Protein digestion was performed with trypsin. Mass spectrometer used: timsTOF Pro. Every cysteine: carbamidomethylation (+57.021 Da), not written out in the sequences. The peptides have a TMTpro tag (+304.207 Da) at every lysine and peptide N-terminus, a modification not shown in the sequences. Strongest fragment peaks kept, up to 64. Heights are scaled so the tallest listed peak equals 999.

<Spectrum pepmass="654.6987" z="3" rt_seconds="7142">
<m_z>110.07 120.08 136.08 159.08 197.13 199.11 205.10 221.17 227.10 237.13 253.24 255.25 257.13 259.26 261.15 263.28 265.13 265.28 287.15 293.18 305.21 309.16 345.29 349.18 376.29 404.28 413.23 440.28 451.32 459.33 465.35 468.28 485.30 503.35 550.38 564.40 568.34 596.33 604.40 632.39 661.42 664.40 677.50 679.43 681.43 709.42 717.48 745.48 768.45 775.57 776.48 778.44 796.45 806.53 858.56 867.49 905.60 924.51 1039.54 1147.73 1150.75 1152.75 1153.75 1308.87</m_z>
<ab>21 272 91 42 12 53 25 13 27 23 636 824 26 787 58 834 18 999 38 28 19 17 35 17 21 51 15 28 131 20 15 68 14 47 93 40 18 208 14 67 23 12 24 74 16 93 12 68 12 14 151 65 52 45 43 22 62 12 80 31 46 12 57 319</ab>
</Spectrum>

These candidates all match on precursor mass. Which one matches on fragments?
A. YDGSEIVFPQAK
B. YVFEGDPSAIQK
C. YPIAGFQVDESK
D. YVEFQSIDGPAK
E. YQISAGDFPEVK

Select E (YQISAGDFPEVK). The b and y ion matches total 2 for A, 2 for B, 2 for C, 2 for D and 11 for E.

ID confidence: 0.99
Assigned peaks: 120.08 (imm. F) | 596.33 (b_2) | 776.48 (y_4) | 451.32 (y_1) | 550.38 (y_2) | 709.42 (b_3) | 136.08 (imm. Y) | 1039.54 (b_7) | 679.43 (y_3) | 468.28 (b_1) | 778.44 (b_4-H2O) | 796.45 (b_4) | 440.28 (a_1) | 661.42 (y_3-H2O) | 867.49 (b_5) | 305.21 (whole tag) | 568.34 (a_2) | 681.43 (a_3) | 924.51 (b_6)